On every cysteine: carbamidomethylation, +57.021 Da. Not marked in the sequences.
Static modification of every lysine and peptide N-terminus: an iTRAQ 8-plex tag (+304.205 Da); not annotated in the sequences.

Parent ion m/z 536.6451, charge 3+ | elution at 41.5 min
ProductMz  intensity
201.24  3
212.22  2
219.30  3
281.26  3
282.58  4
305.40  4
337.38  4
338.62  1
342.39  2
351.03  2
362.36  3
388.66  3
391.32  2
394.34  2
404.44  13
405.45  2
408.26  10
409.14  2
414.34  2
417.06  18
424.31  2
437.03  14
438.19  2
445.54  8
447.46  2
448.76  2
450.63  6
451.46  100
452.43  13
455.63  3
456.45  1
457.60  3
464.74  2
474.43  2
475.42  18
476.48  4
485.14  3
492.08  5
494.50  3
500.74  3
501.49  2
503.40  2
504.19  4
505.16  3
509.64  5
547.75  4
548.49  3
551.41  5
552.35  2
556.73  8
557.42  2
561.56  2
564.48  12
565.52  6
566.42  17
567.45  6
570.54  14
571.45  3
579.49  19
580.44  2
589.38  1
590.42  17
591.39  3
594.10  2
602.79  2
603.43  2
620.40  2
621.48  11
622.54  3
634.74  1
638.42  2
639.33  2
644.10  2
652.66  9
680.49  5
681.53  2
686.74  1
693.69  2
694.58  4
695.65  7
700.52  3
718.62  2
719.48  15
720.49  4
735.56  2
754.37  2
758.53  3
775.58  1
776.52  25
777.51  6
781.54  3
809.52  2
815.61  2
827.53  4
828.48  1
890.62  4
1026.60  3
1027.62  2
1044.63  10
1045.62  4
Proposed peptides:
  GIDEGPNGLK (almost certain)
Modified residues: only the fixed ones
Chemical formula: C56[13C]14H118N18[15N]2O22
Calculated mass: 1606.9140 Da
Bonds covered: 8 of 9
From protein: Glycerol-3-phosphate dehydrogenase [NAD(+)], cytoplasmic (Gpd1, O35077)
Observed mass: 1606.913 Da
Residues the ladder does not order: P6-N7
Peak assignments: 362.36 = b1; 417.06 = y5++; 437.03 = y6-NH3++ or b6++; 445.54 = y6++; 451.46 = y1; 452.43 = y1 iso1; 475.42 = b2; 476.48 = b2 iso1; 564.48 = y2; 570.54 = b9-H2O++; 579.49 = b9++; 590.42 = b3; 591.39 = b3 iso1; 621.48 = y3; 622.54 = y3 iso1; 719.48 = b4; 720.49 = b4 iso1; 758.53 = b5-H2O; 776.52 = b5; 777.51 = b5 iso1; 1026.60 = b8-H2O; 1044.63 = b8; 1045.62 = b8 iso1

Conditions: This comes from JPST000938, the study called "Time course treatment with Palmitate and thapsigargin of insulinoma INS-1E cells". This one is from Rattus rattus. Sample details: material: INS-1E insulinoma cells; strain: INS-1E. The protease used was trypsin. Setup: LTQ Orbitrap Velos, CID. The fragment scans are low resolution (about ±0.5 m/z).